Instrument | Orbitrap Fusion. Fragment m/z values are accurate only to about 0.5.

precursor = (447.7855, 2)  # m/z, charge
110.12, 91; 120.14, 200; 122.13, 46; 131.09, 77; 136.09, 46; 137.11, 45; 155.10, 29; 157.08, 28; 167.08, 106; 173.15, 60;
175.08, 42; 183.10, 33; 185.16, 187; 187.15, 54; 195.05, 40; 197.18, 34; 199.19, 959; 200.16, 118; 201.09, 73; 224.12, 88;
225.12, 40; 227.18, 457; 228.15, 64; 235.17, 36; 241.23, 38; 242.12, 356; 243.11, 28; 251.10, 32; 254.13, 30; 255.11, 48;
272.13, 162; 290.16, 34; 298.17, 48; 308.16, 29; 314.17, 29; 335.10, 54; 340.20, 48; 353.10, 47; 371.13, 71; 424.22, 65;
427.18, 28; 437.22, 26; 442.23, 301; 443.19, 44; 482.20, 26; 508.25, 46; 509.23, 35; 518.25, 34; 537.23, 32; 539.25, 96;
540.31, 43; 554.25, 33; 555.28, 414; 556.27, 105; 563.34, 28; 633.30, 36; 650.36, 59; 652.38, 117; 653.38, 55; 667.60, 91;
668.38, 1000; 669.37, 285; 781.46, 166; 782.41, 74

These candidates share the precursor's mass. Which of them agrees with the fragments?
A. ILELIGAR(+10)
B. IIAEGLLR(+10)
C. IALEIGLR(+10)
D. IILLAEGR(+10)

D

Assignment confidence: 0.99
Annotation:
167.08 y1-H2O
185.16 y1
199.19 a2
224.12 y2-H2O
227.18 b2
242.12 y2
340.20 b3
371.13 y3
424.22 y4-H2O
442.23 y4
443.19 y4 iso1
537.23 y5-H2O
555.28 y5
556.27 y5 iso1
650.36 y6-H2O
668.38 y6
669.37 y6 iso1
781.46 y7
782.41 y7 iso1